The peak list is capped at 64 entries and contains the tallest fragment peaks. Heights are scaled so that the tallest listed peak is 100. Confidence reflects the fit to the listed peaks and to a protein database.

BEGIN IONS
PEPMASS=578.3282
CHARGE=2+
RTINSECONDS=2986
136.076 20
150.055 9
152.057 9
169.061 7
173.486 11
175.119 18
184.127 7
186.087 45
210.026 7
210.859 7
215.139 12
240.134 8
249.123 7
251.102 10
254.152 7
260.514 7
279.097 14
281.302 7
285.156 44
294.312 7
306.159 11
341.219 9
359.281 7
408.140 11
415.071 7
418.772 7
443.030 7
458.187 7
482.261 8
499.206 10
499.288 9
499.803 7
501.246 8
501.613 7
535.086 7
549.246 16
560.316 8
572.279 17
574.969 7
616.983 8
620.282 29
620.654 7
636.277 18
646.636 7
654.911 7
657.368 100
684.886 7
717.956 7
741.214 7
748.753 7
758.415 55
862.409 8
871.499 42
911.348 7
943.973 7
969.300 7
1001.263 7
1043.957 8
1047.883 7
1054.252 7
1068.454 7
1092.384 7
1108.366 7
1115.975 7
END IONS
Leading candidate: ANVLTPSAVQR
Confidence: 99%
Modified residues: none
Elemental formula: C49H86N16O16
Theoretical neutral mass: 1154.6408 Da
Precursor error: +0.9 ppm
Explained intensity: 42%
Backbone bonds with an ion: 6 of 10
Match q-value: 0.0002
Stretches of unproven order: A1-N2, S7-Q10
Labelled peaks:
ion	m/z
y6	657.368
y7	758.415
b2	186.087
b3	285.156
y8	871.499
y1	175.119
int(LT)	215.139
b5	499.288
b5-NH3	482.261
y5	560.316
b2-NH3	169.061

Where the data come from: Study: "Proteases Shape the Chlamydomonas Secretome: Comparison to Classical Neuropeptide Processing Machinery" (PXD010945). The sample analysed here came from Chlamydomonas reinhardtii. Sample conditions: material: soluble secretome of mating gametes; extract: SDS-PAGE gel slice, tryptic digest. Proteins were cut into peptides with trypsin. Instrument | Orbitrap Fusion.